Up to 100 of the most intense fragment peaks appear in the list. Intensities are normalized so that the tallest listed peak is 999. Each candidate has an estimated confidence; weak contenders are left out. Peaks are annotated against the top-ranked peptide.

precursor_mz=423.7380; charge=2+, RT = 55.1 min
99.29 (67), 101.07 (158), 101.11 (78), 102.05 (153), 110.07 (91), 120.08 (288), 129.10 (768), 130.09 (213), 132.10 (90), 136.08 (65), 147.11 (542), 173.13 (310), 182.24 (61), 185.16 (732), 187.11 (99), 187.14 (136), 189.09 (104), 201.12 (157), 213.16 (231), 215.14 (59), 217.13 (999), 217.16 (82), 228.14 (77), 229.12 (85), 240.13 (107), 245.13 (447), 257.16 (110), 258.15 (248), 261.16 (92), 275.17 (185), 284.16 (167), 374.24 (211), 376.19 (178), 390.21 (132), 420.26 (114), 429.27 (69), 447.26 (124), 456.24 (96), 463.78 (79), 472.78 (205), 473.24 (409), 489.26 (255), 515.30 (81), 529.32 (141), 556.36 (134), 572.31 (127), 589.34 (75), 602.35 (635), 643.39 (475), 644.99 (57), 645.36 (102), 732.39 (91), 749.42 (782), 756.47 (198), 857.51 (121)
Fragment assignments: y1 (147.11) | y2 (275.17) | y3 (374.24) | y4 (489.26) | y5 (602.35) | y6 (749.42) | b2 (245.13) | b4 (473.24) | b5 (572.31) | y1-H2O (129.10) | y1-NH3 (130.09) | y2-H2O (257.16) | y2-NH3 (258.15) | y6-NH3 (732.39) | a2 (217.13) | LD-CO internal (201.12) | VQ internal (228.14) | LD internal (229.12) | FL internal (261.16) | FLD internal (376.19) | LDVQ internal (456.24) | Imm-Q (101.07) | Imm-K (101.11) | Imm-F (120.08)
Match: PFLDVQK [confident, 99%]
Chemical formula: C40H63N9O11
Monoisotopic mass: 845.4647 Da
Precursor mass error: -3.8 ppm
Explained intensity: 61%
Backbone bonds with an ion: 6 of 6
Stretches of unproven order: none
Another precursor seems to contribute: LVLSTLSGRPVK/3 at m/z 423.93, with b2 (213.16) | y5 (556.36) | y6 (643.39) | y7 (756.47) | y8 (857.51)

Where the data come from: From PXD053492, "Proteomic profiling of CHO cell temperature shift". Sample: Cricetulus griseus. Recorded for this sample: strain: CHO-K1 (monoclonal antibody producing); material: cells; medium: SFM-II; treatment: 37 °C (no shift). Digestion: trypsin. Instrument = Orbitrap Eclipse; fragmentation = HCD.